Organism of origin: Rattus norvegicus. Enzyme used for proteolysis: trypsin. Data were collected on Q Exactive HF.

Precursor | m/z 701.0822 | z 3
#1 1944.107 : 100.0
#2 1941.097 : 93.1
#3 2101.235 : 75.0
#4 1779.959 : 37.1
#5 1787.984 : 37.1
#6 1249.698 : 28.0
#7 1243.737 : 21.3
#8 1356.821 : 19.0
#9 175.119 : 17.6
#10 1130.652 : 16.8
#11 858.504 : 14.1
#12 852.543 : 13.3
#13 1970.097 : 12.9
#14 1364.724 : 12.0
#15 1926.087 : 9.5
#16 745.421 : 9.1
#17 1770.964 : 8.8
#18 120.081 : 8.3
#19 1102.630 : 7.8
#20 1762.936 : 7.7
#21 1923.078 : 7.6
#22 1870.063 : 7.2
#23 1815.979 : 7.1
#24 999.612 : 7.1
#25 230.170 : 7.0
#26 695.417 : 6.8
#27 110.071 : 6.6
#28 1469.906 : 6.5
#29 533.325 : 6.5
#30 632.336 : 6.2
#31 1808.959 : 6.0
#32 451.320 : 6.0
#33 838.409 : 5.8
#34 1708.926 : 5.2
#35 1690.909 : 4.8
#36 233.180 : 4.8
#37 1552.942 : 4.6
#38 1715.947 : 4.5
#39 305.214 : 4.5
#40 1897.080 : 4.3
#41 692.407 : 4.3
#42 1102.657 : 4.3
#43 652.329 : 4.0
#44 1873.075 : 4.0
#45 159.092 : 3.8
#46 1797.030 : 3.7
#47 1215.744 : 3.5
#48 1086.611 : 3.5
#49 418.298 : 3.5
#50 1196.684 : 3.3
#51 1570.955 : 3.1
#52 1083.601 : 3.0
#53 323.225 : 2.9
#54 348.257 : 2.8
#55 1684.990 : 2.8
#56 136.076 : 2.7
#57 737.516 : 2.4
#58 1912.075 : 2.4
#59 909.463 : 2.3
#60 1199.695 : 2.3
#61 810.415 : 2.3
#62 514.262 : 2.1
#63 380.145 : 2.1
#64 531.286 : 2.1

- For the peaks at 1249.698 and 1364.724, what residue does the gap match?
  Gap 115.026: aspartate (D), residue mass 115.027.

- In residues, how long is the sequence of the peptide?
  Residue count: 12.

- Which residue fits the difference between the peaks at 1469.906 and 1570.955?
  Delta = 101.049; match: threonine (T) (residue mass 101.048).

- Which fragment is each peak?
  y1 +R 175.119
y4 +NLE 531.286
y5 +T 632.336
y6 +L 745.421
y7 +L 858.504
y9 +MI 1102.630
y10 +F 1249.698
y11 +D 1364.724
b1 +[+304.2071]-K[+304.2071] 737.516
b2 +D 852.543
b3 +F 999.612
b4 +M 1130.652
b5 +I 1243.737
b6 +L 1356.821
b7 +L 1469.906
b8 +T 1570.955
b9 +N 1684.990
y4-17 514.262
b8-18 1552.942
a4 1102.657
a5 1215.744
precursor 2101.235
imm F 120.081
whole tag 305.214

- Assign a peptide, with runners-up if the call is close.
  [+304.2071]-K[+304.2071]DFMILLTNLER (0.99)

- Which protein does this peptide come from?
  Laminin subunit alpha 2 (Lama2, A0A8I5ZPP7), residues 759 to 770; the same sequence is also encoded elsewhere (other genes: 1).

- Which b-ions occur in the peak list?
  b1, b2, b3, b4, b5, b6, b7, b8 and b9.